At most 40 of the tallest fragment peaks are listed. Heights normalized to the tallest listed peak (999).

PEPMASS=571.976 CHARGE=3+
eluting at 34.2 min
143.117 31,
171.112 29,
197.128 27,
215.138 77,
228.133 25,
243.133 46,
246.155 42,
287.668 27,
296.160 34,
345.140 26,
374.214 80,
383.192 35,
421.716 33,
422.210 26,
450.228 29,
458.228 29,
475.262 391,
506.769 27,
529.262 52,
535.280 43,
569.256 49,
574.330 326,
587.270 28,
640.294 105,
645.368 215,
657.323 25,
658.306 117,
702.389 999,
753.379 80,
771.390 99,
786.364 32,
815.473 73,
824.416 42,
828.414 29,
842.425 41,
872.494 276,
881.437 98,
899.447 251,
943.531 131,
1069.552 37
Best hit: ELASGEALAGLGAVTQAR
Certainty: confident, 99%
Also possible: none in contention
Modified residues: none
Formula: C72H124N22O26
Intensity explained: 92%
Source protein: Cytochrome c-type biogenesis protein (ccmH, A0A0D8FSW8)
Position in protein: 252-269
Measured neutral mass: 1712.906 Da
Order not shown by the fragments: E1-L2, A3-G5, A17-R18
Fragment ions:
246.16: y2
374.21: y3
475.26: y4
574.33: y5
287.67: y5^2
645.37: y6
702.39: y7
815.47: y8
872.49: y9
943.53: y10
243.13: b2
458.23: b5
587.27: b6
658.31: b7
771.39: b8
842.43: b9
899.45: b10
1069.55: b12
296.16: b3-H2O
383.19: b4-H2O
569.26: b6-H2O
640.29: b7-H2O
753.38: b8-H2O
824.42: b9-H2O
881.44: b10-H2O
215.14: a2
143.12: int(GL-CO)
171.11: int(GL)
228.13: int(GLG)
345.14: int(ASGE)

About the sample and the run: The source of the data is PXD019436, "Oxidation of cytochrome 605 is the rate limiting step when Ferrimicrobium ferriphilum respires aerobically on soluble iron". The sample is from Ferrimicrobium acidiphilum DSM 19497. Conditions of this sample: strain: DSM 19497; material: cells. The digest was prepared with trypsin. Tandem mass spectra were obtained on Orbitrap Fusion by means of HCD fragmentation.